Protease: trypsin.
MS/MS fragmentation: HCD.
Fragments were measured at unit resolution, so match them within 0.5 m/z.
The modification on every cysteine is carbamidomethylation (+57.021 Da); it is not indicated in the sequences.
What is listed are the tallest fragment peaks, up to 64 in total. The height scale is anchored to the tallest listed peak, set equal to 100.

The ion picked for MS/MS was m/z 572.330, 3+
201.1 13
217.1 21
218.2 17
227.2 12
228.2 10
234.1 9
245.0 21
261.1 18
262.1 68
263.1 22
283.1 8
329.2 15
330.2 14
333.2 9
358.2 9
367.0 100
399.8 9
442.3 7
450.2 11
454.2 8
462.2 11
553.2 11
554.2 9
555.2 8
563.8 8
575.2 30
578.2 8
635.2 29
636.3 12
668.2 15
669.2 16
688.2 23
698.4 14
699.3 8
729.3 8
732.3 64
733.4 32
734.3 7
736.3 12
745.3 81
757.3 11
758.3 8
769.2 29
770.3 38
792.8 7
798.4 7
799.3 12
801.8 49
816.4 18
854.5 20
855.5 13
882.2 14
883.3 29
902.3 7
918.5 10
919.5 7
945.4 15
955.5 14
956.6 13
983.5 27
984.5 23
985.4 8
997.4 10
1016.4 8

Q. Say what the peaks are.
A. 367.0 (y6++) | 745.3 (y13++) | 732.3 (y6) | 801.8 (y14++) | 733.4 (y6 isotope) | 635.2 (y5) | 983.5 (b9) | 854.5 (b8) | 698.4 (b6) | 855.5 (b8 isotope) | 227.2 (b2) | 636.3 (y5 isotope) | 450.2 (y3) | 918.5 (y8) | 578.2 (y4) | 454.2 (b4) | 699.3 (b6 isotope) | 919.5 (y8 isotope)

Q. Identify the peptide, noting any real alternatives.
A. IIARPFVGEPGQFKR
Estimated confidence: 99%

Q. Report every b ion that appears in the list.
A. b2, b4, b6, b8 and b9.

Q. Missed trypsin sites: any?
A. Uncut after K14; total 1.

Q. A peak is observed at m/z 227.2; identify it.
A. The ion observed at m/z 227.2 is b2. It represents the first 2 residues (II), charge 1+.